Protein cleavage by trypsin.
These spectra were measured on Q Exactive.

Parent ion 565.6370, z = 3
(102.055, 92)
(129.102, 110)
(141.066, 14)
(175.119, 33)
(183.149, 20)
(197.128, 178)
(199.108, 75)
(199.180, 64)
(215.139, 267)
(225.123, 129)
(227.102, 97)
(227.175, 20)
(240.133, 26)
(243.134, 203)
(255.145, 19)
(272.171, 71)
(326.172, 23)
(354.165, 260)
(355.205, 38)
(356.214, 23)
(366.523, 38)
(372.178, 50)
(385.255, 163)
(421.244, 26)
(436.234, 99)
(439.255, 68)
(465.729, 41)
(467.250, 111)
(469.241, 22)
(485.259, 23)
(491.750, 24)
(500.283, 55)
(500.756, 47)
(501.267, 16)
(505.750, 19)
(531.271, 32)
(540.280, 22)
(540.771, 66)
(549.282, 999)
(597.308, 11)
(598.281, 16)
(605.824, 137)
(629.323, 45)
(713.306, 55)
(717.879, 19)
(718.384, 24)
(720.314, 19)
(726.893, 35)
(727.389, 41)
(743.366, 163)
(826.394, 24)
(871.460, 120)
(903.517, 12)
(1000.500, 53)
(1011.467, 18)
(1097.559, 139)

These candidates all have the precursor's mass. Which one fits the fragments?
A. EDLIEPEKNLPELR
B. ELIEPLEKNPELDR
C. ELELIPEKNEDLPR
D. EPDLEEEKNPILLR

ELELIPEKNEDLPR (C).

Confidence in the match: 0.99
Ion assignments:
102.055	a1
175.119	y1
199.108	int. PE-28
199.180	int. LI-28
215.139	a2
225.123	b2-18
227.102	int. PE
227.175	int. LI
243.134	b2
255.145	y2-17
272.171	y2
326.172	int. DLP
354.165	b3-18
372.178	b3
385.255	y3
436.234	y7^2
467.250	b4-18
469.241	int. PEKN
485.259	b4
491.750	y8-18^2
500.283	y4
500.756	y8^2
540.280	y9-18^2
540.771	y9-17^2
549.282	y9^2
597.308	y10-17^2
598.281	int. PEKNE
605.824	y10^2
629.323	y5
713.306	int. PEKNED
717.879	y12-18^2
718.384	y12-18^2 iso1
726.893	y12^2
727.389	y12^2 iso1
743.366	y6
871.460	y7
1000.500	y8
1097.559	y9